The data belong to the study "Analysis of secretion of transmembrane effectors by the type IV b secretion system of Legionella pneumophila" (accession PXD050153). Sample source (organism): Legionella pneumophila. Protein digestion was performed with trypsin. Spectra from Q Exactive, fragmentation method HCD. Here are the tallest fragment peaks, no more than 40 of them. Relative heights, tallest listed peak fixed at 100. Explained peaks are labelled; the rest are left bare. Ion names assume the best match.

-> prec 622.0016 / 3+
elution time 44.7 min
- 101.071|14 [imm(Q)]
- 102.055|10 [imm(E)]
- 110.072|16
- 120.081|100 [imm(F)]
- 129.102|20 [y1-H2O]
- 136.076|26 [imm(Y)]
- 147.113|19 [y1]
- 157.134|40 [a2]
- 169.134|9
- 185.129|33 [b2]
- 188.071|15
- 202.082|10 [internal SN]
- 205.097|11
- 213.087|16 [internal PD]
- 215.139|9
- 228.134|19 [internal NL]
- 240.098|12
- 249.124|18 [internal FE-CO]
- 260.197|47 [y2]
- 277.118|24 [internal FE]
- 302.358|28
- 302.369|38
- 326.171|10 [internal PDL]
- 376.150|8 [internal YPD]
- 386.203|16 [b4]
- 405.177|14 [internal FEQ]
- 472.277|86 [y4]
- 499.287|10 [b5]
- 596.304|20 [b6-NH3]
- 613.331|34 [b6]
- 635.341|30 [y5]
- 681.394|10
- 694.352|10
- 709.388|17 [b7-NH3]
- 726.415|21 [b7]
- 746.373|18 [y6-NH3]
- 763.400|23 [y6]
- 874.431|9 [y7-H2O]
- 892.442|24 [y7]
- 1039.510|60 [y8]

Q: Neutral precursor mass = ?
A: 1862.983 Da, calculated as (m/z − 1.00728) × 3.

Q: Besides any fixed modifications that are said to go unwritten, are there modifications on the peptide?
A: Negative.

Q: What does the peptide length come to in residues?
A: It has 16 residues.

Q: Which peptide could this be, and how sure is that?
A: IASNLNLVFEQYPDLK
Chance of being right: 99%

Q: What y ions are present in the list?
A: y1, y2, y4, y5, y6, y7 and y8.

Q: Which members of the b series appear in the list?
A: b2, b4, b5, b6 and b7.